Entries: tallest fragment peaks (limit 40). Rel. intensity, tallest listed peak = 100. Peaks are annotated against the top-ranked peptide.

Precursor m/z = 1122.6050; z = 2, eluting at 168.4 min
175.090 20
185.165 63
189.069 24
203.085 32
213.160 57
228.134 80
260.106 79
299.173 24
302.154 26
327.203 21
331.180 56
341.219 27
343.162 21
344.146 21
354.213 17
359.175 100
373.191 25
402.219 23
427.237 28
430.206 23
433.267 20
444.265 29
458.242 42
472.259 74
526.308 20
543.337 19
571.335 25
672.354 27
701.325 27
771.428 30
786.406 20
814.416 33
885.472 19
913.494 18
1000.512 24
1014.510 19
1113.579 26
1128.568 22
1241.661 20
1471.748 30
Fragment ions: 213.160 is b2 +VI; 472.259 is b5 +MGA; 571.335 is b6 +V; 814.416 is b9 +GDA; 913.494 is b10 +V; 1000.512 is b11 +S; 1471.748 is b15; 185.165 is a2; 444.265 is a5; 543.337 is a6; 228.134 is GAV internal; 260.106 is MGA internal; 302.154 is IMG internal; 327.203 is LVGG internal; 343.162 is AVGD internal; 344.146 is IDD internal; 359.175 is MGAV internal; 373.191 is IMGA internal
Proposed peptide: VIMGAVGDAVSKIDDLVGGLMAL - 0.75; other - 0.25

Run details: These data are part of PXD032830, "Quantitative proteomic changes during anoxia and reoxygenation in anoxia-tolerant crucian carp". Conditions of this sample: organism: Carassius carassius. The sample was digested using trypsin. Instrument for these spectra: Q Exactive.